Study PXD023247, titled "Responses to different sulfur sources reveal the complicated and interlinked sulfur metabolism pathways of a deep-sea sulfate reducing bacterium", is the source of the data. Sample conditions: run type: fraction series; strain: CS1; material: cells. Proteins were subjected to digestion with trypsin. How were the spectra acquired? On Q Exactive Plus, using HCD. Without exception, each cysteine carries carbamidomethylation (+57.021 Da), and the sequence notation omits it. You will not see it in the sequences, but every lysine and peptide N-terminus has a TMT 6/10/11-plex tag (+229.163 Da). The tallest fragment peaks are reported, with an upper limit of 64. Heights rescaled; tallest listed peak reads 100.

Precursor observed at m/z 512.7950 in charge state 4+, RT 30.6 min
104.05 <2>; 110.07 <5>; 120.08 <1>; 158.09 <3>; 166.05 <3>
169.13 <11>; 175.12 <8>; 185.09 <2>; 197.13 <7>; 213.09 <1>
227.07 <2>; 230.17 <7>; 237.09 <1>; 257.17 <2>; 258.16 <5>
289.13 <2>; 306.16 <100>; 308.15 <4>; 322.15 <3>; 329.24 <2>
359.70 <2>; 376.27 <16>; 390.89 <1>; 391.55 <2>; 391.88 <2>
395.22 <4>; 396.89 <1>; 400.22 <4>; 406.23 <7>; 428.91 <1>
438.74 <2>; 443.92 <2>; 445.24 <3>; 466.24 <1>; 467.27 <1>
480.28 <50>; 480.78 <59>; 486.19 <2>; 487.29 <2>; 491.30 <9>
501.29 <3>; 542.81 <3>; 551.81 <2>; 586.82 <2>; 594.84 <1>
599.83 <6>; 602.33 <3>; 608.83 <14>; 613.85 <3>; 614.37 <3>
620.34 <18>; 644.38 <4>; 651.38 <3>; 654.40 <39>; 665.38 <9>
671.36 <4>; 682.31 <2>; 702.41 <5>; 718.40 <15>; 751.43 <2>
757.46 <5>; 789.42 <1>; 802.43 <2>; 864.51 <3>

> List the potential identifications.
VLGDHLHTNLVEN[Deamidated]K [99%]

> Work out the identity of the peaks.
{"620.34": "y3", "376.27": "y1", "608.83": "b9^2", "491.30": "y2", "665.38": "b10^2", "230.17": "intact tag", "406.23": "b9^3", "599.83": "b9-H2O^2", "110.07": "imm. H", "542.81": "b8-H2O^2", "501.29": "b7^2", "864.51": "b6", "614.37": "b4", "602.33": "y3-H2O", "329.24": "b1", "551.81": "b8^2", "443.92": "b10^3", "751.43": "b5", "466.24": "internal-LHTN"}

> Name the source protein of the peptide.
Glutamine synthetase (DQK91_03950, A0A6P1ZJN8), residues 412 to 425.

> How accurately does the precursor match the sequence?
The theoretical m/z is 512.7940, which gives an error of +2.0 ppm.